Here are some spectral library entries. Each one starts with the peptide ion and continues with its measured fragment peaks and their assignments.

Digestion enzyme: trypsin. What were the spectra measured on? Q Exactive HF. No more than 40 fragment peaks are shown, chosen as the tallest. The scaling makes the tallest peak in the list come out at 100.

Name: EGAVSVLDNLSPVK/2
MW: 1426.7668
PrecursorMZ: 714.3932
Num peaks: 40
110.071 22
117.011 16
120.080 50
129.102 46 y1-H2O+
130.086 15 y1-NH3+
136.075 32
147.112 32 y1+
159.091 18
175.118 40
187.071 29 b2+
187.107 16 int VS
209.660 26
212.102 21
217.133 27
224.040 100
226.154 41
228.134 13 int NL
240.097 18 b3-H2O+
244.164 42
245.128 28
258.107 70 b3+
311.170 31
323.207 54
329.182 17
338.181 26
339.161 19 b4-H2O+
343.233 55 y3+
355.161 13
426.196 29 b5-H2O+
430.264 42 y4+
469.312 15
470.276 14
566.364 56
657.390 18 y6+
772.417 31 y7+
775.475 15
885.500 57 y8+
927.391 13
984.576 27 y9+
1071.599 89 y10+
Confidence: very strong, 99%

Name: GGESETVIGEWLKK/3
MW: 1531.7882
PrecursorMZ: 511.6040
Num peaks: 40
102.055 37 imm(E)
104.016 11
115.050 24 b2+
120.080 49
129.102 40 y1-H2O+
130.086 11 y1-NH3+
136.075 18
143.117 14
147.112 19 y1+
157.133 91
159.076 12
159.091 11 imm(W)
173.128 17
175.118 31
185.128 60
199.180 20
201.123 15
210.040 14
217.081 18
224.040 33
244.164 40
275.207 13 y2+
300.119 14
318.130 11
417.247 13
530.330 14
531.330 14
574.368 11 y4+
599.358 13
599.857 15
645.360 11 y11++
677.391 11
678.399 27
760.431 45 y6+
764.432 15
765.430 51
795.432 16
835.467 26
836.466 100
873.514 39 y7+
Confidence: very strong, 99%

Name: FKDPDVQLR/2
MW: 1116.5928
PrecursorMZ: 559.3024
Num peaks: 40
110.071 4
120.081 19 imm(F)
129.102 99
130.087 3
136.075 7
139.086 3
147.112 6
158.092 3 y1-NH3+
173.128 3
175.119 15 y1+
199.106 3
210.025 4
224.040 6
226.118 6
228.133 3 int VQ
229.115 2
231.149 4
243.098 2
244.128 4 int KD
259.143 3 b2-NH3+
260.196 3
272.124 13
276.170 15 b2+
300.155 10
331.233 5
364.208 5 y6++
373.183 3 b3-H2O+
391.197 19 b3+
416.261 3 y3+
446.260 3
485.770 4 y8++
515.329 30 y4+
541.334 3
592.310 3
630.358 5 y5+
708.357 5
710.380 3 y6-NH3+
727.408 100 y6+
842.435 34 y7+
847.410 3
Confidence: very strong, 99%

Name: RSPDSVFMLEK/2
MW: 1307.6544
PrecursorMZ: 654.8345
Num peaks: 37
104.016 2
104.053 1 imm(M)
110.071 2
115.021 1
120.081 6 imm(F)
129.102 7 y1-H2O+
130.086 3 y1-NH3+
136.075 2
147.112 4 y1+
160.042 4
174.058 3
175.118 2
177.102 1
192.014 2
192.068 12
209.580 1
209.605 1
210.024 2
224.040 100
236.175 1
244.129 1
258.143 2 y2-H2O+
265.066 4
276.154 2 y2+
279.082 3
430.085 1
431.079 5
456.217 1 b4+
502.111 1
642.321 2 b6+
789.390 3 b7+
892.432 1 a8+
920.428 4 b8+
1005.515 2 a9+
1033.515 1 b9+
1066.495 2
1162.538 2 b10+
Confidence: very strong, 99%